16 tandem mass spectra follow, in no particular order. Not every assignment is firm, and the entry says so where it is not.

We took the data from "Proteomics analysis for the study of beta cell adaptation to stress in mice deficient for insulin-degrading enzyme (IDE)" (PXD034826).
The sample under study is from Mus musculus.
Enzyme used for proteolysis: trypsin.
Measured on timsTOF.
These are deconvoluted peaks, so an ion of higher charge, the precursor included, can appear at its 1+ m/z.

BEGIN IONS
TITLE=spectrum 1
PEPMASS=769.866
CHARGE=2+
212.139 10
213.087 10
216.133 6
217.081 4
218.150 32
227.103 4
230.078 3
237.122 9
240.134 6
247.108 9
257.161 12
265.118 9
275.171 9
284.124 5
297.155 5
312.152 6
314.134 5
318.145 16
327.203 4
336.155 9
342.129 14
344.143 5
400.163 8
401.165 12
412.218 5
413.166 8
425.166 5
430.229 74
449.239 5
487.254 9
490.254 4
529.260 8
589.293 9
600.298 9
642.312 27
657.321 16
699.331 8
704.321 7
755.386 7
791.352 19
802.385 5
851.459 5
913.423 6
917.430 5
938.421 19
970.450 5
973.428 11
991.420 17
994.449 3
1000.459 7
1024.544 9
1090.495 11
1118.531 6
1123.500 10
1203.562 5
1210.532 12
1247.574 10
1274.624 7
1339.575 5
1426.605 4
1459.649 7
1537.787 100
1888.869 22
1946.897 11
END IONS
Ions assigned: 490.254 y4, 991.420 y8, 1090.495 y9 +V, 1203.562 y10 +L, 1274.624 y11 +A, 265.118 b2 +YT, 336.155 b3 +A, 449.239 b4 +L, 589.293 b10^2, 344.143 y3-H2O, 973.428 y8-H2O, 247.108 b2-H2O, 318.145 b3-H2O, 237.122 a2
Candidate sequences:
1. YTALVDQEEKEDV (confident, 99%)

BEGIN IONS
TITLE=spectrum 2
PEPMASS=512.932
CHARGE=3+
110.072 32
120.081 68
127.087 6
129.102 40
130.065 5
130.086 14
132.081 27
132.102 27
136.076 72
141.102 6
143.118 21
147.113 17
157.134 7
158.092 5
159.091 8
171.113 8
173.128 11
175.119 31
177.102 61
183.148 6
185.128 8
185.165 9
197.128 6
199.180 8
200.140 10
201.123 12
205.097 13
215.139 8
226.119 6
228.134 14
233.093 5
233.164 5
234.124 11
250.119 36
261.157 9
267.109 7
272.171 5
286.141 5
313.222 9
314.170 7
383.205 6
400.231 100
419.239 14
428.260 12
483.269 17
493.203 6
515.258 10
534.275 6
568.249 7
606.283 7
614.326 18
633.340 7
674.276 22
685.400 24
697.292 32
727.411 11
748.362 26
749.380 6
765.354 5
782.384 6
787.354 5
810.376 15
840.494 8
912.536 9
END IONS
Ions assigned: 175.119 y1 +R, 400.231 y3 +PQ, 515.258 y4 +D, 614.326 y5 +V, 727.411 y6 +I, 840.494 y7 +L, 205.097 b1 +[+57.0215]-F, 568.249 b4 +PEH, 697.292 b5 +E, 810.376 b6 +L, 158.092 y1-NH3, 383.205 y3-NH3, 177.102 a1, 782.384 a6, 493.203 int PEHE, 110.072 immonium H, 120.081 immonium F
Candidate sequences:
1. [+57.0215]-FPEHELIVDPQR (probable, 85%)

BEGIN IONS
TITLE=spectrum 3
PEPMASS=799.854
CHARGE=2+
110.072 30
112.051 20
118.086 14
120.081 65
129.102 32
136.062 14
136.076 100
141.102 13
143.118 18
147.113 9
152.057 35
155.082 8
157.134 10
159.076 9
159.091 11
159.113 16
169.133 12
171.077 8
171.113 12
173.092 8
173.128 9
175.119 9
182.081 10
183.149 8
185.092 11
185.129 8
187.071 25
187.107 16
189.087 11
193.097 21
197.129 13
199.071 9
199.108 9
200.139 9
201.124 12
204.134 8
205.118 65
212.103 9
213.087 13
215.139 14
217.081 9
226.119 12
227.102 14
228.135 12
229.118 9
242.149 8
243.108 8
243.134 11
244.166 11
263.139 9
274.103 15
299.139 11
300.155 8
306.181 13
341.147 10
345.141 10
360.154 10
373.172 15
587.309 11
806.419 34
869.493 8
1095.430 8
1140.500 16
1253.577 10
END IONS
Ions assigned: 118.086 y1 +V, 205.118 y2 +S, 1095.430 b9, 187.107 y2-H2O, 373.172 y4-H2O, 120.081 immonium F
Candidate sequences:
1. FSNQETC[+57.0215]VEIGESV (possible, 60%)

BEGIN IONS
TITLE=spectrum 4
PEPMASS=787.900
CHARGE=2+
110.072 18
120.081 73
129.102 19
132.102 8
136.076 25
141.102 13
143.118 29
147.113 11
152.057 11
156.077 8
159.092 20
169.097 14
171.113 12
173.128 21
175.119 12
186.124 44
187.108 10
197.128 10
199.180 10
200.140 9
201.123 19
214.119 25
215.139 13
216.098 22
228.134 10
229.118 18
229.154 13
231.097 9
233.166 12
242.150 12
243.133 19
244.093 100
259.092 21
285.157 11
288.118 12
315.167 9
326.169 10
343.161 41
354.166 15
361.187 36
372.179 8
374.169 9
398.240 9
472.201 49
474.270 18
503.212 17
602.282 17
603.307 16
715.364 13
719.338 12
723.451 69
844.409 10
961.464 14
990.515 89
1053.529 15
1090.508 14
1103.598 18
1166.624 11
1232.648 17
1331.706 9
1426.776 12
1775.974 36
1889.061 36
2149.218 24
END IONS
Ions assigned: 147.113 y1 +K, 990.515 y8, 1103.598 y9 +I, 1232.648 y10 +E, 1331.706 y11 +V, 244.093 b2 +[+57.0215]-AD, 343.161 b3 +V, 472.201 b4 +E, 129.102 y1-H2O, 715.364 y12-NH3^2, 216.098 a2, 315.167 a3, 374.169 int PFE, 503.212 int PFEE, 602.282 int PFEEV, 120.081 immonium F
Candidate sequences:
1. [+57.0215]-ADVEIPFEEVLEK (unlikely, 30%)
2. AD[+57.0215]VEIPFEEVLEK (unlikely, 5%)

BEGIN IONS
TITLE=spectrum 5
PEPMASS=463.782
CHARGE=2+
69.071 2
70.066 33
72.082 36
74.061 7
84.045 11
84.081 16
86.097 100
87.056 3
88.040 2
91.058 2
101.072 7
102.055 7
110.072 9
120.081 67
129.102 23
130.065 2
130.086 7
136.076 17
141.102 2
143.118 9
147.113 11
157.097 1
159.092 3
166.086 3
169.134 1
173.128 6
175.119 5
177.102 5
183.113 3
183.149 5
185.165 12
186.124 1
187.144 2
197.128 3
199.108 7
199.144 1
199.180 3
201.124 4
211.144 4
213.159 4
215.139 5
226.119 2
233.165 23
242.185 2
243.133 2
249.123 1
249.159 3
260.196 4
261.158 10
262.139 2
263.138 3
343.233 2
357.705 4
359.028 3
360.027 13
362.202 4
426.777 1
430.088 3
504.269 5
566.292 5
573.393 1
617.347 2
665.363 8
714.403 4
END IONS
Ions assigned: 147.113 y1 +K, 262.139 y2 +D, 504.269 y4 +LE, 617.347 y5 +L, 714.403 y6 +P, 357.705 y6^2, 213.159 b2 +VL, 129.102 y1-H2O, 130.086 y1-NH3, 185.165 a2, 70.066 immonium P, 72.082 immonium V, 84.045 immonium E-H2O, 84.081 immonium K-NH3, 86.097 immonium L/I, 88.040 immonium D, 102.055 immonium E
Candidate sequences:
1. VLPLLEDK (unlikely, 35%)
2. VLPLIEDK (unlikely, 35%)

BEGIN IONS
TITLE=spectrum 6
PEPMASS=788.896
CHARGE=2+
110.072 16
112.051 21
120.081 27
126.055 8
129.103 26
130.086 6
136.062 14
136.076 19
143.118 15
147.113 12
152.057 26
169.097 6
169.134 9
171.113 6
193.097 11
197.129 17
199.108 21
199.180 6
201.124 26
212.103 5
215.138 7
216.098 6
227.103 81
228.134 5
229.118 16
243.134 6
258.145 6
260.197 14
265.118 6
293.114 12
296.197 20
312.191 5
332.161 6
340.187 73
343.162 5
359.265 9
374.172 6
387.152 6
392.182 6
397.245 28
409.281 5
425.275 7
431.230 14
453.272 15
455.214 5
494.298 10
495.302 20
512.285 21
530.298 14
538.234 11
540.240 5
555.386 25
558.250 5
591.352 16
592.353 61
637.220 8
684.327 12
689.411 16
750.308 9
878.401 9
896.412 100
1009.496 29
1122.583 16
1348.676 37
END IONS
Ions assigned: 147.113 y1 +K, 260.197 y2 +L, 512.285 y4 +HD, 684.327 y6 +GD, 896.412 y8 +PD, 1009.496 y9 +L, 1122.583 y10 +I, 1348.676 y12 +PE, 229.118 b2 +VE, 455.214 b4 +PE, 129.103 y1-H2O, 130.086 y1-NH3, 878.401 y8-H2O, 201.124 a2, 340.187 int PEI, 453.272 int PEIL, 637.220 int PDGDHD, 110.072 immonium H
Candidate sequences:
1. VEPEILPDGDHDLK (confident, 99%)

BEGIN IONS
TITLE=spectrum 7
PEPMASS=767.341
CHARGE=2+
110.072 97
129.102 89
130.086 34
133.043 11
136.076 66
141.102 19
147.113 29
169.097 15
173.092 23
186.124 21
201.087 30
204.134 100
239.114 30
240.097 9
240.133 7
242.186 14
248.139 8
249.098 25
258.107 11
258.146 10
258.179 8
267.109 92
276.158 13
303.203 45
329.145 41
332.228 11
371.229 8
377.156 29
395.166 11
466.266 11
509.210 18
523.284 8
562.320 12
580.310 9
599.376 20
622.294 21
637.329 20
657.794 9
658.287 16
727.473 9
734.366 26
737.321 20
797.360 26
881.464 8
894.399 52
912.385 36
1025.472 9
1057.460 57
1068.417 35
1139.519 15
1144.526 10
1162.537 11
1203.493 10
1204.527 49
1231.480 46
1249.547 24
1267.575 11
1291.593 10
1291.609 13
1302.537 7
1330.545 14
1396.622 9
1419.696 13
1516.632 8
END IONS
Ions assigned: no ion series assigned
Candidate sequences: unknown

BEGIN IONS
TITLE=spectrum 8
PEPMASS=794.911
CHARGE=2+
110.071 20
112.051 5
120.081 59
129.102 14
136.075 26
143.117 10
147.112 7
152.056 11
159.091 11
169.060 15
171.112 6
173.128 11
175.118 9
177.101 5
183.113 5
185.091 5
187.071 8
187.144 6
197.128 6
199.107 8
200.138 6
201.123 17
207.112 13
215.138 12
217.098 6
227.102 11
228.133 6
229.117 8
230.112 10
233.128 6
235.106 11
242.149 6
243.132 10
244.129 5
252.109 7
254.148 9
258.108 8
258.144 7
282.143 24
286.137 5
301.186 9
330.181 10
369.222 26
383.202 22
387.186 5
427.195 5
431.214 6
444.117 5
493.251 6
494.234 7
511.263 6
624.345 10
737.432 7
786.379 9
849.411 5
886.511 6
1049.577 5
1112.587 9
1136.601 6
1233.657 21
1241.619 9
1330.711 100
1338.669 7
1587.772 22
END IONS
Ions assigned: 383.202 y3 +HNI, 511.263 y4 +Q, 624.345 y5 +L, 737.432 y6 +L, 369.222 y6^2, 1112.587 y9 +NNF, 1241.619 y10 +E, 235.106 b2 +FS, 228.133 y2-H2O, 229.117 y2-NH3, 493.251 y4-H2O, 494.234 y4-NH3, 217.098 b2-H2O, 330.181 b3-H2O, 207.112 a2, 110.071 immonium H, 120.081 immonium F
Candidate sequences:
1. FSLENNFLLQHNI (confident, 99%)

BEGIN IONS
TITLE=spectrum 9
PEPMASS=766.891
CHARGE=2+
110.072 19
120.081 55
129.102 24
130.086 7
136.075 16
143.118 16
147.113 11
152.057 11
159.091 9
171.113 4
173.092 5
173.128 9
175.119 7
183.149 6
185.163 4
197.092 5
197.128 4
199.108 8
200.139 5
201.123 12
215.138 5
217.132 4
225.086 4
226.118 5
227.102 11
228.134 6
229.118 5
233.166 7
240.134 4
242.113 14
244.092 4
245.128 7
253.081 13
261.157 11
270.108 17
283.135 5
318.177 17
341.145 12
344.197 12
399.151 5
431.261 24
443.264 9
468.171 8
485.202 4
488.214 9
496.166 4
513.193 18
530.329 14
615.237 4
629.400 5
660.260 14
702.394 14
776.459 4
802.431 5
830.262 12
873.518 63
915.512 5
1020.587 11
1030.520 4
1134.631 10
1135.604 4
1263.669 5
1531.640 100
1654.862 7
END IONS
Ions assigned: 147.113 y1 +K, 261.157 y2 +N, 318.177 y3 +G, 431.261 y4 +L, 530.329 y5 +V, 629.400 y6 +V, 776.459 y7 +F, 873.518 y8 +P, 1020.587 y9 +F, 1134.631 y10 +N, 1263.669 y11 +E, 270.108 b2 +[+57.0215]-DP, 399.151 b3 +E, 513.193 b4 +N, 660.260 b5 +F, 129.102 y1-H2O, 130.086 y1-NH3, 496.166 b4-NH3, 242.113 a2, 485.202 a4, 143.118 int LG-CO, 171.113 int LG, 199.108 int PE-CO, 217.132 int FP-CO, 227.102 int PE, 244.092 int EN, 245.128 int FP, 341.145 int PEN, 344.197 int PFV, 443.264 int PFVV, 488.214 int PENF, 120.081 immonium F
Candidate sequences:
1. [+57.0215]-DPENFPFVVLGNK (possible, 50%)
2. D[+57.0215]PENFPFVVLGNK (unlikely, 20%)

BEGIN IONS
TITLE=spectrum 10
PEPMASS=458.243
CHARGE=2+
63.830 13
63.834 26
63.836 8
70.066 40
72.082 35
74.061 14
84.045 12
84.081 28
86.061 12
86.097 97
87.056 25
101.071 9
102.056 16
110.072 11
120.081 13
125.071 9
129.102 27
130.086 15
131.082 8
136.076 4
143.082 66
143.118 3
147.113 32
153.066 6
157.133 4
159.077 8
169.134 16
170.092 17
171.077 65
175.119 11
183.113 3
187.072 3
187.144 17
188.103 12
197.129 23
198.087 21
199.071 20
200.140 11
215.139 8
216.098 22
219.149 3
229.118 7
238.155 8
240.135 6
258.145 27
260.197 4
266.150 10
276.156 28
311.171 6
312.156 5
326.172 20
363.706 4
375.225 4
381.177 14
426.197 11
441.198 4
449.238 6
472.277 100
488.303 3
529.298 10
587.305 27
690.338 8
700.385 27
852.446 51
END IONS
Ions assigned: 147.113 y1 +K, 260.197 y2 +I, 375.225 y3 +D, 472.277 y4 +P, 700.385 y6 +VE, 216.098 b2 +SQ, 129.102 y1-H2O, 130.086 y1-NH3, 198.087 b2-H2O, 199.071 b2-NH3, 426.197 b4-H2O, 188.103 a2, 449.238 p-H2O^2, 326.172 int VEP, 441.198 int VEPD, 70.066 immonium P, 72.082 immonium V, 84.045 immonium E-H2O, 84.081 immonium K-NH3, 86.097 immonium L/I, 101.071 immonium Q, 102.056 immonium E
Candidate sequences:
1. SQVEPDIK (confident, 98%)

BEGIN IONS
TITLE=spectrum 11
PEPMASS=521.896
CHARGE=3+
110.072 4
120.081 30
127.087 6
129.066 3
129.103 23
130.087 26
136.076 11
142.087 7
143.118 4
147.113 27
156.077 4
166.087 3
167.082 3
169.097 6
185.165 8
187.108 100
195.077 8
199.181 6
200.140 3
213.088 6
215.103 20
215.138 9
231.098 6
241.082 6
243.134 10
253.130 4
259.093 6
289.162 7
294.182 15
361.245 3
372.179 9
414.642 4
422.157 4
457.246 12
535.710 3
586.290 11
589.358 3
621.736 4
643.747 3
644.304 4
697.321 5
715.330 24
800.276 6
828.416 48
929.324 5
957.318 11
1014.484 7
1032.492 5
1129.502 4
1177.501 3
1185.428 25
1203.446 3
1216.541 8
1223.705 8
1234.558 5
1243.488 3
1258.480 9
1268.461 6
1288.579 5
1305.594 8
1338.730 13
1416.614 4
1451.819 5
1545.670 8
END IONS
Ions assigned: 147.113 y1 +K, 361.245 y3 +TI, 589.358 y5 +LD, 1234.558 y10, 1305.594 y11 +A, 259.093 b2 +EE, 1203.446 b10, 129.103 y1-H2O, 130.087 y1-NH3, 1129.502 y9-H2O, 1216.541 y10-H2O, 1288.579 y11-NH3, 1416.614 y12-H2O, 241.082 b2-H2O, 957.318 b8-H2O, 1185.428 b10-H2O, 231.098 a2, 136.076 immonium Y
Candidate sequences:
1. EEASDYLELDTIK + a calcium ion in place of two protons (+37.947 Da) (site open) (possible, 40%)

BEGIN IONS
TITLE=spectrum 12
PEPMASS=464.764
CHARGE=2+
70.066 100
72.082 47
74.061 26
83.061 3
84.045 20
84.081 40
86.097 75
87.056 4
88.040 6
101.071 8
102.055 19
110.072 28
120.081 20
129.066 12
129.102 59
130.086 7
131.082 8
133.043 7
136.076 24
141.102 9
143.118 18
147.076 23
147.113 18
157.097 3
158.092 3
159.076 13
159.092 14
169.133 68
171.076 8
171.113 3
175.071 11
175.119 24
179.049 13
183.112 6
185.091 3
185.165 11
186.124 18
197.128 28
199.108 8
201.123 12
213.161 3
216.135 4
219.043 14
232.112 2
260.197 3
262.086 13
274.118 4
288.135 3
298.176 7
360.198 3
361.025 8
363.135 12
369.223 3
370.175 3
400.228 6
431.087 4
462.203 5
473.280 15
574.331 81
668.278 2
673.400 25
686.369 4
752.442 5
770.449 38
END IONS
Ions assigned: 175.119 y1 +R, 360.198 y3 +NA, 473.280 y4 +L, 574.331 y5 +T, 673.400 y6 +V, 770.449 y7 +P, 159.076 b2 +AS, 158.092 y1-NH3, 752.442 y7-H2O, 131.082 a2, 298.176 int PVT, 70.066 immonium P, 72.082 immonium V, 74.061 immonium T, 86.097 immonium L/I, 87.056 immonium N
Candidate sequences:
1. ASPVTLNAR (confident, 99%)

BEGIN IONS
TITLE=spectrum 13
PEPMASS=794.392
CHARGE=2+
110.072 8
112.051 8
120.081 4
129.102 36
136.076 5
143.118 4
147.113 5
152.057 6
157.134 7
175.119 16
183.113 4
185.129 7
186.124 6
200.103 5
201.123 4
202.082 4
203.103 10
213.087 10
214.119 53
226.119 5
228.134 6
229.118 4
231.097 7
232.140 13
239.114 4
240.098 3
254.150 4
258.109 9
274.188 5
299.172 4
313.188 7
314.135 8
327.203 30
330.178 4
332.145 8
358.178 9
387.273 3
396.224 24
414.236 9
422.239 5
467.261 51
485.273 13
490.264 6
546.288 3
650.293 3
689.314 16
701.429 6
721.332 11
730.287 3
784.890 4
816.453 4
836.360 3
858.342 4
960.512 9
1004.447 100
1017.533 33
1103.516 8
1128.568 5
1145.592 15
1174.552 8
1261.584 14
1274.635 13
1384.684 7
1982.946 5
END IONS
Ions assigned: 147.113 y1 +K, 490.264 y5, 650.293 y6 +C[+57.0215], 721.332 y7 +A, 836.360 y8 +D, 1004.447 y10 +PA, 1103.516 y11 +V, 1174.552 y12 +A, 1261.584 y13 +S, 214.119 b2 +[+57.0215]-VG, 327.203 b3 +L, 414.236 b4 +S, 485.273 b5 +A, 396.224 b4-H2O, 467.261 b5-H2O, 129.102 a1, 186.124 a2, 183.113 int LS-H2O, 200.103 int AQ, 201.123 int LS, 258.109 int ADA
Candidate sequences:
1. [+57.0215]-VGLSAVPADAC[+57.0215]SGAQK (likely, 75%)

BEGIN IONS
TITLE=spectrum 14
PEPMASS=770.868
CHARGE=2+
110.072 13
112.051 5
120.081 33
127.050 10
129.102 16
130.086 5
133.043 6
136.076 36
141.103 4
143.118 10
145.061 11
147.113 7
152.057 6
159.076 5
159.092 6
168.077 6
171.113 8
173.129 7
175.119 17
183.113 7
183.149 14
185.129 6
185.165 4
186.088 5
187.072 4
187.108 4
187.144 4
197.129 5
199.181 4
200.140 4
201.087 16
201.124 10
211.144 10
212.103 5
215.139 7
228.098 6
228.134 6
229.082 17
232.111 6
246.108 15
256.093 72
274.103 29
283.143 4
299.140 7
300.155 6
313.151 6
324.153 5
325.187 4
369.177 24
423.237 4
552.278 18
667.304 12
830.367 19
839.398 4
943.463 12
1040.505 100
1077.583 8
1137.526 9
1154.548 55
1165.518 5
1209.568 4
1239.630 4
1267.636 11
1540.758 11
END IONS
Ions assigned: 175.119 y1 +R, 423.237 y3 +TF, 552.278 y4 +E, 667.304 y5 +D, 830.367 y6 +Y, 1040.505 y8 +PL, 1154.548 y9 +N, 1267.636 y10 +I, 274.103 b2 +[+57.0215]-DT, 1137.526 y9-NH3, 256.093 b2-H2O, 369.177 b3-H2O, 145.061 a1, 246.108 a2, 183.149 int PL-CO, 187.144 int TI-CO, 197.129 int TI-H2O, 200.140 int IN-CO, 211.144 int PL, 212.103 int NP, 215.139 int TI, 228.134 int IN, 325.187 int INP, 120.081 immonium F, 136.076 immonium Y
Candidate sequences:
1. [+57.0215]-DTINPLYDETFR (likely, 65%)
2. D[+57.0215]TINPLYDETFR (unlikely, 5%)

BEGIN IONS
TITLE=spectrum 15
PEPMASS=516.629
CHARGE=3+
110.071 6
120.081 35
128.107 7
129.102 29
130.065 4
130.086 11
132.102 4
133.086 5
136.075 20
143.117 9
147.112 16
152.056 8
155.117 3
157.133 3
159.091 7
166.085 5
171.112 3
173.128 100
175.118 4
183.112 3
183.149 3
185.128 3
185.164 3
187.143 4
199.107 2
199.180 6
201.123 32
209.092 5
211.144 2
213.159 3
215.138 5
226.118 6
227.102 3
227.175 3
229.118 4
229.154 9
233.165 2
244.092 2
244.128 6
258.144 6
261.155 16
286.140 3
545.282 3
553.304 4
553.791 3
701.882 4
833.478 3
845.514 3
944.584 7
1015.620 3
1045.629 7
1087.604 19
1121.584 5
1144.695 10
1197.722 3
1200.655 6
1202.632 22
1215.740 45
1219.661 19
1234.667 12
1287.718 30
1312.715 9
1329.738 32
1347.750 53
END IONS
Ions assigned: 147.112 y1 +K, 261.155 y2 +N, 1121.584 y10, 1234.667 y11 +L, 1347.750 y12 +L, 201.123 b2 +SI, 1287.718 b12, 129.102 y1-H2O, 130.086 y1-NH3, 244.128 y2-NH3, 1329.738 y12-H2O, 183.112 b2-H2O, 173.128 a2, 183.149 int PL-CO, 185.164 int LV-CO, 199.180 int IL-CO, 211.144 int PL, 213.159 int LV, 227.175 int IL
Candidate sequences:
1. SILLSVPLLVVDNK and a calcium ion in place of two protons (+37.947 Da), position not fixed by the fragments (unlikely, 35%)

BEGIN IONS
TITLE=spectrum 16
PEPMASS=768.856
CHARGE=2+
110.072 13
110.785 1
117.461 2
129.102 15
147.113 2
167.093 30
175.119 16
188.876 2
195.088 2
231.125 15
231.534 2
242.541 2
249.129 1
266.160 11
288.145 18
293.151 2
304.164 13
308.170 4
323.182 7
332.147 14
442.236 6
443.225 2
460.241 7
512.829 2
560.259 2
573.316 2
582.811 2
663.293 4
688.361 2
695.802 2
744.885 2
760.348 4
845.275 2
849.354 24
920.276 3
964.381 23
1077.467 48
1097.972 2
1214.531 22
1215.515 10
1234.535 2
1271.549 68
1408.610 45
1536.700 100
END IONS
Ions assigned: 175.119 y1 +R, 304.164 y2 +E, 663.293 y5 +TEE, 849.354 y7 +GE, 964.381 y8 +D, 1077.467 y9 +L, 1271.549 y10 +H[+57.0215], 1408.610 y11 +H, 266.160 b2 +KH, 460.241 b3 +H[+57.0215], 573.316 b4 +L, 688.361 b5 +D, 695.802 y11-H2O^2, 442.236 b3-H2O, 1215.515 b10-H2O, 760.348 p-NH3^2, 1536.700 p, 308.170 int H[+57.0215]L, 332.147 int HH[+57.0215], 560.259 int HH[+57.0215]LD, 110.072 immonium H
Candidate sequences:
1. KHH[+57.0215]LDGETEEER (possible, 40%)
2. KH[+57.0215]HLDGETEEER (unlikely, 35%)